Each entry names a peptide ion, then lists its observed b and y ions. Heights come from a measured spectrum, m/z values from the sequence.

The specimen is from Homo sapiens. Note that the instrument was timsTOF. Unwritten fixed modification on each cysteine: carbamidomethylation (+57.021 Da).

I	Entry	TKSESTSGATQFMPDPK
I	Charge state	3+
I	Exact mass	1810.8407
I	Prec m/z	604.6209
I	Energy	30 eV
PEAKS
244.166 : 100 "y2"; 425.201 : 49 "b9++";
446.225 : 98 "b4"; 456.245 : 39 "y4";
587.286 : 33 "y5"; 634.304 : 30 "b6";
721.336 : 61 "b7"; 734.354 : 62 "y6";
778.358 : 55 "b8"; 849.395 : 50 "b9";
950.443 : 56 "b10"; 963.460 : 34 "y8";
1078.501 : 44 "b11"; 1178.551 : 31 "y11"

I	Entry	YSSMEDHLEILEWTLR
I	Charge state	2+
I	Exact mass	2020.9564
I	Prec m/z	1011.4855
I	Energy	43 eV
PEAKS
288.203 : 91 "y2"; 575.330 : 66 "y4";
704.373 : 48 "y5"; 713.245 : 46 "b6";
817.457 : 70 "y6"; 850.304 : 70 "b7";
930.541 : 100 "y7"; 963.388 : 64 "b8";
1059.583 : 44 "y8"; 1092.430 : 48 "b9";
1172.667 : 78 "y9"; 1205.514 : 58 "b10";
1318.598 : 31 "b11"; 1424.753 : 75 "y11"

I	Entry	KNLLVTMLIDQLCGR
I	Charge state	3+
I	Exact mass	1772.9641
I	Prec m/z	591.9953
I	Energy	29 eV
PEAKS
392.171 : 48 "y3"; 487.758 : 48 "y8++";
505.255 : 48 "y4"; 553.278 : 48 "y9++";
568.382 : 35 "b5"; 633.314 : 42 "y5";
669.429 : 100 "b6"; 691.907 : 64 "b12++";
748.341 : 69 "y6"; 800.470 : 96 "b7";
861.425 : 74 "y7"; 913.554 : 28 "b8";
974.509 : 35 "y8"; 1141.665 : 56 "b10";
1269.724 : 50 "b11"

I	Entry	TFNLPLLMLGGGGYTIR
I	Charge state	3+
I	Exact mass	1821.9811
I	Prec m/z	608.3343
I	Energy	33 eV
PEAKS
288.203 : 39 "y2"; 363.166 : 10 "b3";
389.251 : 22 "y3"; 447.246 : 40 "y9++";
476.250 : 39 "b4"; 512.766 : 34 "y10++";
573.303 : 21 "b5"; 609.336 : 60 "y5";
666.357 : 26 "y6"; 674.376 : 18 "y13++";
686.387 : 25 "b6"; 723.378 : 40 "y7";
780.400 : 100 "y8"; 799.471 : 19 "b7";
893.484 : 24 "y9"; 930.512 : 15 "b8";
1024.524 : 11 "y10"; 1137.609 : 17 "y11"